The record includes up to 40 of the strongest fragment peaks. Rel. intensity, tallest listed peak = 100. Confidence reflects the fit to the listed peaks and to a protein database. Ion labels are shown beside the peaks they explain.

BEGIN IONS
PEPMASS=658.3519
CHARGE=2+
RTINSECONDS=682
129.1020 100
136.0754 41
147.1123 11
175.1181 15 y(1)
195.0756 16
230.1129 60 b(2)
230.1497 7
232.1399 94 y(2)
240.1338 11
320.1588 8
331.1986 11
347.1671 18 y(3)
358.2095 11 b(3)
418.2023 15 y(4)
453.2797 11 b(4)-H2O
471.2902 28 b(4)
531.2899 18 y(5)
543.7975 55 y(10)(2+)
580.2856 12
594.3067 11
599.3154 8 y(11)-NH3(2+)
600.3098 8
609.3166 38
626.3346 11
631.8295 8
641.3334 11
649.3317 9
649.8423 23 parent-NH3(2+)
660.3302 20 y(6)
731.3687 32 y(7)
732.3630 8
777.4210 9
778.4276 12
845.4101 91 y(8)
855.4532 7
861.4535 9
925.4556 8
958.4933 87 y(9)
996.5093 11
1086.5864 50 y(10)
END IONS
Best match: TQKLNAELAN(deam)GR
P(correct): 0.99
Mods: deamidation on N10
Calculated mass: 1314.6892 Da
Precursor mass error: +0.1 ppm
Explained intensity: 63%
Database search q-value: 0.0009
Neutral mass: 1314.689 Da
Residues whose order the peaks leave open: T1-Q2

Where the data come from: Proteolysis was carried out with trypsin. Spectra were acquired by HCD fragmentation.